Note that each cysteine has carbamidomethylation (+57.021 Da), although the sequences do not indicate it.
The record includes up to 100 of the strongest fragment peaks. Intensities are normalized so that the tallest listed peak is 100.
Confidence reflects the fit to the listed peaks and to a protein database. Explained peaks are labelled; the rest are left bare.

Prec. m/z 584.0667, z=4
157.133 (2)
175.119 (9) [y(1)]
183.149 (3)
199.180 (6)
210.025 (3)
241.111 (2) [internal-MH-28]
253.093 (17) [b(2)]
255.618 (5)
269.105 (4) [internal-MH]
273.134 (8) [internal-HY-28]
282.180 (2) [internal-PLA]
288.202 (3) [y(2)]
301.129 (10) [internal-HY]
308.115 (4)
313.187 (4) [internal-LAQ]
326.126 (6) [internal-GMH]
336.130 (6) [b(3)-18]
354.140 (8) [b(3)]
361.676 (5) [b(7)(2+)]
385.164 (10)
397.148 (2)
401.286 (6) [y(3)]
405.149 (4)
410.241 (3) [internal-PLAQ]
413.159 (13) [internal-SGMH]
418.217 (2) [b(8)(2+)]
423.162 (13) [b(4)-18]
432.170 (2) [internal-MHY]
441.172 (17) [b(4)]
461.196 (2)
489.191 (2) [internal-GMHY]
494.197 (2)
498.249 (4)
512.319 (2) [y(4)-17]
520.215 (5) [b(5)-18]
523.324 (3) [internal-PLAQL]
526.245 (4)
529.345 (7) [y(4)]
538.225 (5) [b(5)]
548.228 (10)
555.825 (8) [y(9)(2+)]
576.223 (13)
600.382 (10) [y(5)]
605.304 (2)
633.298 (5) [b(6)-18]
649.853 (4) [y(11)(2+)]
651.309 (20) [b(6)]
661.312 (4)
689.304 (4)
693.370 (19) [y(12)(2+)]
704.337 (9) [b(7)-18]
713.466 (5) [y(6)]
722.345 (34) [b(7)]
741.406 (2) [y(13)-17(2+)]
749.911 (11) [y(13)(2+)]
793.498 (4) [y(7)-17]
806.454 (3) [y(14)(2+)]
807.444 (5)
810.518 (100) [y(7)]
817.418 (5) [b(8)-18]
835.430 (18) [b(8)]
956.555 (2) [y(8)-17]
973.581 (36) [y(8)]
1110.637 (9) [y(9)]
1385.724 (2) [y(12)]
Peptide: DHTSPLALISGMHYPLAQLIR (high)
Modifications: none | Molecular formula: C105H169N29O29S | Theoretical neutral mass: 2332.2362 Da | Explained intensity: 84% | Backbone bonds with an ion: 18 of 20 | Neutral mass: 2332.238 Da | Stretches of unproven order: D1-H2, G11-M12

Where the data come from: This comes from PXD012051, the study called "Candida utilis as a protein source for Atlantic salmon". The sample was obtained from Salmo salar. The sample: material: blood plasma. The protein sample was treated with trypsin for digestion. The instrument was Q Exactive.